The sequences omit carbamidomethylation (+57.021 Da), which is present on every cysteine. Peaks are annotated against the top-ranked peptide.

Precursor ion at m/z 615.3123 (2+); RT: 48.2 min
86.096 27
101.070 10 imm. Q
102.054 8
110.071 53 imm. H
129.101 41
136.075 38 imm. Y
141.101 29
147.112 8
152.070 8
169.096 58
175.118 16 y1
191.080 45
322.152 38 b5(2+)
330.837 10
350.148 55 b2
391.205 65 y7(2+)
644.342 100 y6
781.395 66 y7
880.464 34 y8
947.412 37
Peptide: YWVHGGQQVR
Certainty: 0.99
Modifications: none; Elemental formula: C56H80N18O14; Theoretical neutral mass: 1228.6101 Da; Precursor mass error: -0.1 ppm; Share of listed intensity explained: 64%; Cleavages seen: 5 of 9; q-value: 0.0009; Organism: Mus musculus; Precursor neutral mass: 1228.610 Da

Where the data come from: Sample source (organism): Mus musculus. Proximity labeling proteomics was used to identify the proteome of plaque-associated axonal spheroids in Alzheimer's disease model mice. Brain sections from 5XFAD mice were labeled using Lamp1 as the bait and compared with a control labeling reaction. The proteins underwent trypsin digestion. The peptide ions were fragmented by HCD; the mass spectrometer was Q Exactive.